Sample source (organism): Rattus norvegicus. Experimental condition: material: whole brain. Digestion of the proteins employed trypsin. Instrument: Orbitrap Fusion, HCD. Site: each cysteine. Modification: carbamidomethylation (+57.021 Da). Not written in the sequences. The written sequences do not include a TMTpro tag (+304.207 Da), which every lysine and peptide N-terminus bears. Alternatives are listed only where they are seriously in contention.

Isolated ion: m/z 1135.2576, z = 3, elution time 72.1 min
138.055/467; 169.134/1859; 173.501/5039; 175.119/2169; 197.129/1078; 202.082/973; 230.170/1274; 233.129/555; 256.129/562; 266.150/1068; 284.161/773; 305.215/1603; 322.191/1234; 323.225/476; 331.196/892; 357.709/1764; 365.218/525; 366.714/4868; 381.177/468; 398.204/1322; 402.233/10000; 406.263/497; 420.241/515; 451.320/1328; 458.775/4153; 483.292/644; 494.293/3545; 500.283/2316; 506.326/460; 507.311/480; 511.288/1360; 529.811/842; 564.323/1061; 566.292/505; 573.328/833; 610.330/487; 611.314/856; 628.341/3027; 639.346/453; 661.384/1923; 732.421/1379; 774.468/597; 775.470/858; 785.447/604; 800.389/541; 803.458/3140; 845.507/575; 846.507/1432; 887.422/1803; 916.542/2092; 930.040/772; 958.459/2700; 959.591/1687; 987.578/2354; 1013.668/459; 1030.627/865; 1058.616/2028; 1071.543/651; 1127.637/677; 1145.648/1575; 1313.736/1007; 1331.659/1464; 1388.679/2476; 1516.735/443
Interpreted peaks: 175.119: y1, 256.129: int. ASP, 266.150: int. PAP, 284.161: int. PVS, 305.215: intact tag, 365.218: int. PAPV, 398.204: int. PVSN, 406.263: b1, 500.283: y4, 511.288: int. PVSNL, 566.292: int. PAPVSN, 610.330: y5-H2O, 611.314: y5-NH3, 628.341: y5, 639.346: int. PVSNLQ, 661.384: b4-CH4SO, 732.421: b5-CH4SO, 800.389: y7, 803.458: b6-CH4SO, 887.422: y8, 916.542: b7-CH4SO, 958.459: y9, 987.578: b8-CH4SO, 1058.616: b9-CH4SO, 1071.543: y10, 1145.648: b10-CH4SO, 1313.736: b12-CH4SO, 1331.659: y12, 1388.679: y13, 1516.735: y14
Best match: TM(ox)ATAALAASPAPVSNLQGPYLASGDQPLDR
Est. probability: 0.90
Calculated monoisotopic mass: 3402.7414 Da | Precursor mass error: +2.8 ppm | Explained intensity: 45% | Bonds covered: 11 of 30 | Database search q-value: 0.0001 | Protein: Voltage-dependent L-type calcium channel subunit beta-1 (Cacnb1, A0A0G2K4U4) | Organism: Rattus norvegicus | Precursor neutral mass: 3402.751 Da | Residues the ladder does not order: M2-L17, P20-Y21, G25-D26, P28-D30